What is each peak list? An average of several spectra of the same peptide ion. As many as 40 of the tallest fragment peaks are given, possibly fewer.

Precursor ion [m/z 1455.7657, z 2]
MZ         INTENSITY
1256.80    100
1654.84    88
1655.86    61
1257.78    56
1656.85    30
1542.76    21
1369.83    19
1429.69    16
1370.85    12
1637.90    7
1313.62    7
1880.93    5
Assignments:
1256.80	y(8)
1257.78	y(8) iso1
1313.62	b(8)
1369.83	y(9)
1370.85	y(9) iso1
1637.90	b(11)-NH3
1654.84	b(11)
1655.86	b(11) iso1
1880.93	b(13)
What it could be: {"(itraq8)-VFIMDNC(cam)EDIIPEYLGFVK(itraq8)": "60%"}

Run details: Organism: Arabidopsis thaliana. Ions fragmented via CID. Fragment tolerance: 0.5 m/z.